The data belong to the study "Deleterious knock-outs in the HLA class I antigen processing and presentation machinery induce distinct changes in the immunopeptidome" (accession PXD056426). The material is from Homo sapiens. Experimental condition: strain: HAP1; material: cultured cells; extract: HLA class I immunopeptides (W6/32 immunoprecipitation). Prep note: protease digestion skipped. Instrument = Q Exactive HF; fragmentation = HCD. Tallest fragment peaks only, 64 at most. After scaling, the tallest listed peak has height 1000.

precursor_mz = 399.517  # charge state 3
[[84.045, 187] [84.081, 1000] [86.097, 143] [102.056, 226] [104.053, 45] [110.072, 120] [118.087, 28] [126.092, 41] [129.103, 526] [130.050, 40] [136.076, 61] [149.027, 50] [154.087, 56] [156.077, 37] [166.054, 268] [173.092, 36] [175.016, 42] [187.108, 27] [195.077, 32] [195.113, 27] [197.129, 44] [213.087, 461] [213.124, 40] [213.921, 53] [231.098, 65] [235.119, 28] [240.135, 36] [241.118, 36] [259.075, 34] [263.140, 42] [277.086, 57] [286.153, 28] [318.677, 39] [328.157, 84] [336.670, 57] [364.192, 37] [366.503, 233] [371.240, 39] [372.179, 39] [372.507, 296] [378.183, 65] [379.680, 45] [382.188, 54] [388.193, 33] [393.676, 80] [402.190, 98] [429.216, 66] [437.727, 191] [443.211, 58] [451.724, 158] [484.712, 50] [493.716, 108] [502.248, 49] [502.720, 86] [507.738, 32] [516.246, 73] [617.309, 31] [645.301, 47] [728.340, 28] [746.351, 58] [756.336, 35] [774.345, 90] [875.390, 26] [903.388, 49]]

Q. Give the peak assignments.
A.
- y1, 166.054
- b5^2, 336.670
- b6^2, 402.190
- b7^2, 451.724
- b8^2, 516.246
- y2-CH4SO, 231.098
- y2-H2O, 277.086
- y5-CH4SO, 617.309
- y6-CH4SO, 746.351
- y7-CH4SO, 875.390
- b2-H2O, 240.135
- b2-NH3, 241.118
- b5-NH3^2, 328.157
- b6-NH3^2, 393.676
- b7-NH3^2, 443.211
- p-CH4SO^3, 378.183
- E-H2O immonium, 84.045
- K-NH3 immonium, 84.081
- E immonium, 102.056
- M immonium, 104.053

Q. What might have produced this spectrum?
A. KEEERMVEM[Oxidation], probability 99%

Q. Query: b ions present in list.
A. b5, b6, b7 and b8.